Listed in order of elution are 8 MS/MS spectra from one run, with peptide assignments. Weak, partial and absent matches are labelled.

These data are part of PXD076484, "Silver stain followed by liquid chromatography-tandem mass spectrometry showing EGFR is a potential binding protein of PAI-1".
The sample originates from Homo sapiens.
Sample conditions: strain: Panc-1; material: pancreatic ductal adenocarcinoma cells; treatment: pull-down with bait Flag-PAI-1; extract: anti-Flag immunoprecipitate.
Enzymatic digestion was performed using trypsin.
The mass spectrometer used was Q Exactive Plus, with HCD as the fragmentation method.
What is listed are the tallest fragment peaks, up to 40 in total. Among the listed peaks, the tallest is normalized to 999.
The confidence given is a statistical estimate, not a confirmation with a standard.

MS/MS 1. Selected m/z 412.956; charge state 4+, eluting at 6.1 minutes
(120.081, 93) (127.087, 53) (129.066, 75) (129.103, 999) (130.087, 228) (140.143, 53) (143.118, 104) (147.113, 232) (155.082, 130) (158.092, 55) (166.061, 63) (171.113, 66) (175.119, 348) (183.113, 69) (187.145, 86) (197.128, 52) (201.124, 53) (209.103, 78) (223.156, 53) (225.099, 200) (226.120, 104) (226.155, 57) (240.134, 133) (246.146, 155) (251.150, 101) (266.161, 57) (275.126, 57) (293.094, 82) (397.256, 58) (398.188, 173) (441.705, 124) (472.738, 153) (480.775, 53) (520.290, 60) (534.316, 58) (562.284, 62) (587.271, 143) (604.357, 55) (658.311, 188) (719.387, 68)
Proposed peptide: TNNDKEVNAEHHIK
Probability: 60%
Alternative assignments: something else 40%
Interpreted peaks:
y1 147.113
y3 397.256
y4 534.316
y1-H2O 129.103
y1-NH3 130.087

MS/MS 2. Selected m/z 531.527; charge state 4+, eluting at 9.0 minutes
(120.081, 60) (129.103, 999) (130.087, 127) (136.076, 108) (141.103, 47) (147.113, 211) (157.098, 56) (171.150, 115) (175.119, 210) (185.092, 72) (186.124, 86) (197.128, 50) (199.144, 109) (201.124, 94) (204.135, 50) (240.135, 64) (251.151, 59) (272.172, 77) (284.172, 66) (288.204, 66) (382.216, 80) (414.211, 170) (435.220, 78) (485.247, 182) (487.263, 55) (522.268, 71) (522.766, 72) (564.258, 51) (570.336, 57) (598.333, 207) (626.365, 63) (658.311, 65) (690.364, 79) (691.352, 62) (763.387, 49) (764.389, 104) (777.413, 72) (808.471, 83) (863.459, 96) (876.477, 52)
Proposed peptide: RQEALPLHQETKQESGSGK
Probability: 90%
Monoisotopic mass: 2122.0767 Da
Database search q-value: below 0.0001
Source protein: Kinectin (KTN1, Q86UP2)
Interpreted peaks:
y1 147.113
y2 204.135
y5 435.220
y6 564.258
y12++ 658.311
y14++ 763.387
b3 414.211
b4 485.247
b5 598.333
b7 808.471
y1-H2O 129.103
y1-NH3 130.087
y2-H2O 186.124
a5 570.336

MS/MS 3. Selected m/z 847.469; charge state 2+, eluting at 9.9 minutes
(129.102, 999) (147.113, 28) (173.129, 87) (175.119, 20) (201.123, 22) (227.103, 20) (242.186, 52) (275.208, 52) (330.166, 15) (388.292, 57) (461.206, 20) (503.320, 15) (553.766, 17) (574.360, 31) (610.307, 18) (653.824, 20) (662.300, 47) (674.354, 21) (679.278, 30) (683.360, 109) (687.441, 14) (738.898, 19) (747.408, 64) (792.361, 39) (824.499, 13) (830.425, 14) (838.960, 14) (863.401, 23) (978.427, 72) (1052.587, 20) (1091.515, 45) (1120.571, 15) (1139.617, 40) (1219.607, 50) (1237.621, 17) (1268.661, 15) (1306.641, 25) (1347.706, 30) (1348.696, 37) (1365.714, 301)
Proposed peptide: SLKPESGGNHIADLKK
Probability: 99%
Monoisotopic mass: 1692.9159 Da
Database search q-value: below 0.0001
Source protein: Tyrosine-protein kinase JAK1 (JAK1, P23458)
Interpreted peaks:
y1 147.113
y2 275.208
y3 388.292
y4 503.320
y5 574.360
y6 687.441
y7 824.499
y10 1052.587
y11 1139.617
y12 1268.661
y13 1365.714
y13++ 683.360
y14++ 747.408
b2 201.123
b11 1120.571
b13 1306.641
b13++ 653.824
y1-H2O 129.102
y13-H2O 1347.706
y13-NH3 1348.696
y13-H2O++ 674.354
y14-NH3++ 738.898
a2 173.129
p-NH3++ 838.960
int(PE) 227.103
int(LK) 242.186

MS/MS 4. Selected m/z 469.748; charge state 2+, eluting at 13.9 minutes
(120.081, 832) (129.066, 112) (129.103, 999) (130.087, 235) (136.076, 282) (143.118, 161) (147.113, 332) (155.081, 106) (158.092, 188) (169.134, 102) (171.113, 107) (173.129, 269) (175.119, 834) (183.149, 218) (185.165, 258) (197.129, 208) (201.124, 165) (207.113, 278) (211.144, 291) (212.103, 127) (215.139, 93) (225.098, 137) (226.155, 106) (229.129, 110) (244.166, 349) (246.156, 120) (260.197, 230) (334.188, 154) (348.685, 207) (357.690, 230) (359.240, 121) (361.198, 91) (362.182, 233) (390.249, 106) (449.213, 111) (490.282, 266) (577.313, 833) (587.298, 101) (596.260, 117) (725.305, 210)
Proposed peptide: (-17.03)-QIHSMIAR
Probability: 99%
Monoisotopic mass: 937.4804 Da
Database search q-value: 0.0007
Source protein: Semaphorin-3C (SEMA3C, Q99985)
Interpreted peaks:
y1 175.119
y2 246.156
y3 359.240
y4 490.282
y5 577.313
y6++ 357.690
b3 362.182
b4 449.213
y1-NH3 158.092
y2-NH3 229.129
y6-H2O++ 348.685
b2-H2O 207.113
a2 197.129
a3 334.188

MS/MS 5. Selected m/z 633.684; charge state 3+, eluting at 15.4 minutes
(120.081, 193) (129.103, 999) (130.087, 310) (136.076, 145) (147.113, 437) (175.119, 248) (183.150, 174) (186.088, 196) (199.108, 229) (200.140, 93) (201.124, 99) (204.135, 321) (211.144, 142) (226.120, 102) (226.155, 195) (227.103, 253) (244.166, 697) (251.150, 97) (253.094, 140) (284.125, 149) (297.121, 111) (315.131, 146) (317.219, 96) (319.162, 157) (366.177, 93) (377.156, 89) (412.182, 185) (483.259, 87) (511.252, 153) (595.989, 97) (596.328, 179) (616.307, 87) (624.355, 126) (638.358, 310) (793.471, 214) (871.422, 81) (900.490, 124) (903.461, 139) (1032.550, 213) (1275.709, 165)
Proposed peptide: LPEGQVPEGAGLKEHLPK
Probability: 60%
Alternative assignments: something else 40%
Interpreted peaks:
y1 147.113
y2 244.166
y12 1275.709
y12++ 638.358
y17+++ 595.989
b2 211.144
y1-H2O 129.103
y1-NH3 130.087
y2-H2O 226.155
a2 183.150
int(GAG) 186.088
int(PEG) 284.125
int(EGQ-H2O) 297.121
int(EGQ) 315.131
int(PEGQ) 412.182
int(PEGQV) 511.252
y17+++ 13C 596.328

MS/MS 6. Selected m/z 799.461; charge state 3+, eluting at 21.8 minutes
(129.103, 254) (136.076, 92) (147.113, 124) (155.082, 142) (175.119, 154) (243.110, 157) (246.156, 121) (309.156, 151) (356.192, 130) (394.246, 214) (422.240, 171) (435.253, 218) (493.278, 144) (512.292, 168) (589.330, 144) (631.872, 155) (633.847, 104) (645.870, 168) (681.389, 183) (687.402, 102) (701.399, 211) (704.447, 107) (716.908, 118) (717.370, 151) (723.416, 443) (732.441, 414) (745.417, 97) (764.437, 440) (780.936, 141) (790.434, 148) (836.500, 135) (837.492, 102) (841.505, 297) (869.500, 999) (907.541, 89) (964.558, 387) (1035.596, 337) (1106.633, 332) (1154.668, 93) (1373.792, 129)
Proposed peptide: RITYVVHPGPGLAAGALPLSGPPR
Probability: 90%
Monoisotopic mass: 2395.3488 Da
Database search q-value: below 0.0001
Source protein: Latent-transforming growth factor beta-binding protein 1 (LTBP1, Q14766)
Interpreted peaks:
y1 175.119
y7 723.416
y8 836.500
y9 907.541
y10 964.558
y11 1035.596
y12 1106.633
y15 1373.792
y15++ 687.402
y17++ 764.437
b6 732.441
b7 869.500
b7++ 435.253
b9++ 512.292
b11++ 589.330
b12++ 645.870
b13++ 681.389
b14++ 716.908
b15++ 745.417
b16++ 780.936
a6 704.447
a7 841.505
int(PG) 155.082
int(PGPG) 309.156
int(PGPGL) 422.240
int(PGPGLA) 493.278
imm(Y) 136.076

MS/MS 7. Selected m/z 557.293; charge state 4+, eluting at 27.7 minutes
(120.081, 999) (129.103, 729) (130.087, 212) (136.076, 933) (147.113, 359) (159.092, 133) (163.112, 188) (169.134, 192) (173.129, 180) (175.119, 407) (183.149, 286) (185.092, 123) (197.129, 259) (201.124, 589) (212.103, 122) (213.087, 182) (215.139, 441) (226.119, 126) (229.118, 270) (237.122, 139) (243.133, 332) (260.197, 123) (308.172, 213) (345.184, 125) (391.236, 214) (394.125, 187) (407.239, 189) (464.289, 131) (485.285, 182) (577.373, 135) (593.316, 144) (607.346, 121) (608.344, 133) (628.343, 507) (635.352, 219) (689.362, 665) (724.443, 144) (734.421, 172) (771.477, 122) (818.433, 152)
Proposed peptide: GLHVVEVTYDDVPIPNSPFK
Probability: 90%
Monoisotopic mass: 2225.1368 Da
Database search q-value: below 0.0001
Source protein: Filamin-B (FLNB, O75369)
Interpreted peaks:
y1 147.113
y3 391.236
y6 689.362
y6++ 345.184
b3 308.172
b4 407.239
b6 635.352
b7 734.421
y1-H2O 129.103
y1-NH3 130.087
int(YDD) 394.125
imm(F) 120.081
imm(Y) 136.076

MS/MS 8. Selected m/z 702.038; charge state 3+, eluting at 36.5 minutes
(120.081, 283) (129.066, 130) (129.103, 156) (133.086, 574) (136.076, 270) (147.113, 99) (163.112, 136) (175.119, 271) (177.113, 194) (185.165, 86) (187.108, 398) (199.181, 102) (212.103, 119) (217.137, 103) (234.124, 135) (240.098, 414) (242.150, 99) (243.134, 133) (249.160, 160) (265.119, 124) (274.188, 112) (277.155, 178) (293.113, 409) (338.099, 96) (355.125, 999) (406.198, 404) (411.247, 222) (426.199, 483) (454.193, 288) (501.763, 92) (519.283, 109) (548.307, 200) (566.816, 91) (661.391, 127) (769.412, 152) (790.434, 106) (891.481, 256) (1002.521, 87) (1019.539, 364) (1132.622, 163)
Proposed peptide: (-17.03)-QQDVIYELIQTELHHVR
Probability: 90%
Monoisotopic mass: 2103.0749 Da
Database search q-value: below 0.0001
Source protein: Rho guanine nucleotide exchange factor 2 (ARHGEF2, Q92974)
Interpreted peaks:
y1 175.119
y2 274.188
y3 411.247
y4 548.307
y5 661.391
y6 790.434
y7 891.481
y8 1019.539
y9 1132.622
y9++ 566.816
y12++ 769.412
b2 240.098
b3 355.125
b4 454.193
y8-NH3 1002.521
y8-NH3++ 501.763
b3-NH3 338.099
a2 212.103
a4 426.199
int(IQ) 242.150
int(EL) 243.134
int(IY-CO) 249.160
int(YE-CO) 265.119
int(IY) 277.155
int(YE) 293.113
int(IYE) 406.198
int(IYEL) 519.283
imm(Y) 136.076